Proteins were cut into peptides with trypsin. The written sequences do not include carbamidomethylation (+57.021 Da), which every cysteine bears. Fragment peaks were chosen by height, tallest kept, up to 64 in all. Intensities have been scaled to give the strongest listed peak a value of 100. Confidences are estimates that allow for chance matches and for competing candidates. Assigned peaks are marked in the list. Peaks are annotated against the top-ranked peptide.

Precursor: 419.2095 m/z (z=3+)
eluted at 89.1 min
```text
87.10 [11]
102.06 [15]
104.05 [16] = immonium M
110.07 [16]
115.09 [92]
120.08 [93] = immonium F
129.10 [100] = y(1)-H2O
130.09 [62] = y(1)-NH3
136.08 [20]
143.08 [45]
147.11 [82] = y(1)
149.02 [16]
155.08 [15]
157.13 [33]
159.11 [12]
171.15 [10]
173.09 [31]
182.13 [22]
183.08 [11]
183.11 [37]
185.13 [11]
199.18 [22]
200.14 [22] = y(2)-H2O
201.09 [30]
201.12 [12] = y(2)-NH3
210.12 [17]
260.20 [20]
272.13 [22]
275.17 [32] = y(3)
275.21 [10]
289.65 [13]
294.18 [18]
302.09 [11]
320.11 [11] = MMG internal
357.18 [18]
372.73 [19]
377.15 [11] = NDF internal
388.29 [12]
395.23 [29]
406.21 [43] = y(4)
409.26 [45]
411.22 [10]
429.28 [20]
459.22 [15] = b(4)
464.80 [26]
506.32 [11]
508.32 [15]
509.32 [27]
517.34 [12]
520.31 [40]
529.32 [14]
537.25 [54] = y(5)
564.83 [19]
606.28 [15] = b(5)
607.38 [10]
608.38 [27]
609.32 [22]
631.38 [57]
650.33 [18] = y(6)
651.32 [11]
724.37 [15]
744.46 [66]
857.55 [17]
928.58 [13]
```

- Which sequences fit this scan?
  TKNDFLMMGAK [99%]

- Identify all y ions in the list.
  y1, y3, y4, y5 and y6.

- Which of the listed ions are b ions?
  b4 and b5.